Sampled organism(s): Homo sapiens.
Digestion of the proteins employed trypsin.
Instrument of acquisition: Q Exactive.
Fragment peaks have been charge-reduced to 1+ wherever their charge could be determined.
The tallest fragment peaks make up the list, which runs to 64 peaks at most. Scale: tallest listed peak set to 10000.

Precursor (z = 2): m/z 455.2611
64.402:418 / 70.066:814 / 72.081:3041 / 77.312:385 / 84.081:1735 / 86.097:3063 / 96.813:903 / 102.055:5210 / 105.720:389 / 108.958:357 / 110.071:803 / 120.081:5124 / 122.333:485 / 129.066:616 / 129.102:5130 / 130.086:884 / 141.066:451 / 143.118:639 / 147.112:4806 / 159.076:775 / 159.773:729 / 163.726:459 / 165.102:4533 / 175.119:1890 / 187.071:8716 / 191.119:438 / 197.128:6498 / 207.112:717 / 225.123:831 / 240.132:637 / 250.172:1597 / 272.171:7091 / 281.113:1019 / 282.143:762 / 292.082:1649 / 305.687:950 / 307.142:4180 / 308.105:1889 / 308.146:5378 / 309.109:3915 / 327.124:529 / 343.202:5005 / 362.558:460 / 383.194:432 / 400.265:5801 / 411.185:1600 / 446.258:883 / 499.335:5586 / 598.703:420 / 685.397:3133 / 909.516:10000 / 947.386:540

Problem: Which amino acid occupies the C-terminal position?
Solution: Arginine, R.

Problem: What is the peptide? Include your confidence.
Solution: [Gln->pyro-Glu]-QIGEVKPR
How sure: 0.99

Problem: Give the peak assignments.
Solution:
m/z 175.119: y1
m/z 272.171: y2
m/z 400.265: y3
m/z 499.335: y4
m/z 250.172: y4++
m/z 685.397: y6
m/z 343.202: y6++
m/z 225.123: b2
m/z 282.143: b3
m/z 411.185: b4
m/z 305.687: y5-H2O++
m/z 207.112: b2-H2O
m/z 197.128: a2
m/z 383.194: a4
m/z 446.258: p-H2O++
m/z 909.516: p
m/z 70.066: P immonium
m/z 72.081: V immonium
m/z 84.081: K-NH3 immonium
m/z 86.097: L/I immonium
m/z 102.055: E immonium

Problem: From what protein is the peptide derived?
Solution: Fractalkine (CX3CL1, P78423), residues 106 to 113.